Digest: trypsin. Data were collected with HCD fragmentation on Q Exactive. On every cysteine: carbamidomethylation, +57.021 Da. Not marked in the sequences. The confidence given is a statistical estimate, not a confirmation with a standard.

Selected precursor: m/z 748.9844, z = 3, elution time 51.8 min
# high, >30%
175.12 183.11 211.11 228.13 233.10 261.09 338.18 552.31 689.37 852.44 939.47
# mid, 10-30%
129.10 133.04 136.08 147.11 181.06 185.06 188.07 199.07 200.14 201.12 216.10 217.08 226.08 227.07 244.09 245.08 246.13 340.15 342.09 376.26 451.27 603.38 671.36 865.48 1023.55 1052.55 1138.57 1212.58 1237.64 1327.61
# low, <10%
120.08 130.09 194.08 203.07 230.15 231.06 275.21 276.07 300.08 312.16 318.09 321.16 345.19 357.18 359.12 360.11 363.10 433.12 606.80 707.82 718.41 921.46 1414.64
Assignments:
175.12  y1 +R
338.18  y2 +Y
451.27  y3 +I
552.31  y4 +T
689.37  y5 +H
345.19  y5²⁺
852.44  y6 +Y
939.47  y7 +S
1052.55  y8 +I
1212.58  y9 +C
606.80  y9²⁺
1327.61  y10 +D
1414.64  y11 +S
707.82  y11²⁺
228.13  b2 +LN
357.18  b3 +E
321.16  y2-NH3
921.46  y7-H2O
211.11  b2-NH3
340.15  b3-NH3
200.14  a2
183.11  internal IS-H2O
185.06  internal DS-H2O
201.12  internal IS
203.07  internal DS
216.10  internal NE-CO
217.08  internal ED-CO
226.08  internal NE-H2O
227.07  internal ED-H2O
231.06  internal DD
244.09  internal NE
245.08  internal ED
276.07  internal DC
300.08  internal DDS-H2O
318.09  internal DDS
342.09  internal DED-H2O
359.12  internal NED
360.11  internal DED
363.10  internal SDC
433.12  internal DDSD
133.04  C(cam) immonium
136.08  Y immonium
Candidate sequences:
1. LNEDEDDSDCISYHTIYR, probability 99%
Mods: only the fixed ones | Molecular formula: C93H137N25O38S | Theoretical neutral mass: 2243.9277 Da | Mass error: +1.6 ppm | Explained intensity: 67% | Backbone bonds with an ion: 13 of 17 | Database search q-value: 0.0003 | Order not fixed by the main ion series: L1-N2, D4-D7